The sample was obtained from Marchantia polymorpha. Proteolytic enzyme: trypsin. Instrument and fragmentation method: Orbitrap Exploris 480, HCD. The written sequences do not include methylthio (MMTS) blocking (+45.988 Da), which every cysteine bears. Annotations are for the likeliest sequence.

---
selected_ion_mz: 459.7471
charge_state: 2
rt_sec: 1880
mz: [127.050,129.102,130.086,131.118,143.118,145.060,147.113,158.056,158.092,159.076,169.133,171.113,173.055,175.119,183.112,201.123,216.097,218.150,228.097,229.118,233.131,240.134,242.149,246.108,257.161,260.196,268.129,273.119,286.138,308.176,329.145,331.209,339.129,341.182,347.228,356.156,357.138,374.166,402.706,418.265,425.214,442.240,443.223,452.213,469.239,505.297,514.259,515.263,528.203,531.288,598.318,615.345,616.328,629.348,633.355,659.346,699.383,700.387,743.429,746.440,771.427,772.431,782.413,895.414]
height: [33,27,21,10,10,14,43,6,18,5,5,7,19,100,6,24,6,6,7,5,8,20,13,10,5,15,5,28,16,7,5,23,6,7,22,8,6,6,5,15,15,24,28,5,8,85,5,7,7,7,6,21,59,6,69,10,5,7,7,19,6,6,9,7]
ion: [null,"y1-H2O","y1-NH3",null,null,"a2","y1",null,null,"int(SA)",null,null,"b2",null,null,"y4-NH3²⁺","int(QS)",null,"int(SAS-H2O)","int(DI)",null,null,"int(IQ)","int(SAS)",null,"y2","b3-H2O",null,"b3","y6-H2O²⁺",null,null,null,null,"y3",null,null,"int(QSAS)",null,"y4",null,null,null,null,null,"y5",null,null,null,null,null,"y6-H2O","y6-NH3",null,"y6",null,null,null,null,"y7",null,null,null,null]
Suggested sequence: GDIQSASIK
Estimated confidence: 99%
Competing matches: none
Mods: none | Theoretical neutral mass: 917.4818 Da | Error: -2.4 ppm | Matched intensity: 52% | Bonds covered: 7 of 8 | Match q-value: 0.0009 | Observed mass: 917.480 Da | Residues whose order the peaks leave open: G1-D2